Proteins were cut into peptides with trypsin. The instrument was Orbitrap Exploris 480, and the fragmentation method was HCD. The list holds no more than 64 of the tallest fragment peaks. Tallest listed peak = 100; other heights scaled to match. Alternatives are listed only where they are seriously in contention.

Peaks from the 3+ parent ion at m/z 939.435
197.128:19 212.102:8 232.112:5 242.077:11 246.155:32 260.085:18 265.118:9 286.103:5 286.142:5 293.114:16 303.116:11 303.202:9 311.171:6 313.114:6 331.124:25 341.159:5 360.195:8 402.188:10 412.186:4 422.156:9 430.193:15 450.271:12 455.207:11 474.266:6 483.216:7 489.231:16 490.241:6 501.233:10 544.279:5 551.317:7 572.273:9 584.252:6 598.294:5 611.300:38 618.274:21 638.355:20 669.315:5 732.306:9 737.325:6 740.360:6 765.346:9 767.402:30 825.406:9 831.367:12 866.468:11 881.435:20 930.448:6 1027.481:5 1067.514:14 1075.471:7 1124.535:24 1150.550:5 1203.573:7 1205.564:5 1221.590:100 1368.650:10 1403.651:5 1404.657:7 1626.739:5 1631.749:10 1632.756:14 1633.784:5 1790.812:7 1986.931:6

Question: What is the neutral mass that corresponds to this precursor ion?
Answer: It comes to 2815.283 Da, via (m/z − 1.00728) × 3.

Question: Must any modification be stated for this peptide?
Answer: Yes, the peptide is modified: carbamidomethylation on C8.

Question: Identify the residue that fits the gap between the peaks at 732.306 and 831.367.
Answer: Spacing 99.061 -> valine (V), residue mass 99.068.

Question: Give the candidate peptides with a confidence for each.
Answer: GSDAVAAC[+57.0215]VPVYEEFPGWNESTFGVK (0.99)

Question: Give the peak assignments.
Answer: 303.20: y3; 450.27: y4; 551.32: y5; 638.36: y6; 767.40: y7; 881.44: y8; 1067.51: y9; 1124.54: y10; 1221.59: y11; 611.30: y11^2+; 1368.65: y12; 1626.74: y14; 260.09: b3; 331.12: b4; 430.19: b5; 501.23: b6; 572.27: b7; 732.31: b8; 831.37: b9; 1027.48: b11; 311.17: y6-17^2+; 1203.57: y11-18; 242.08: b3-18; 313.11: b4-18; 412.19: b5-18; 483.22: b6-18; 197.13: internal VP; 265.12: internal YE-28; 286.14: internal DAV; 293.11: internal YE; 341.16: internal PGW; 422.16: internal YEE; 455.21: internal PGWN; 489.23: internal PVYE; 618.27: internal PVYEE; 765.35: internal PVYEEF

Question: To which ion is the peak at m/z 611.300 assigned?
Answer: The peak at m/z 611.300 is the ion y11^2+, which here means the last 11 residues (PGWNESTFGVK), charge 2+.

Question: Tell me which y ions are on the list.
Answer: y3, y4, y5, y6, y7, y8, y9, y10, y11, y12 and y14.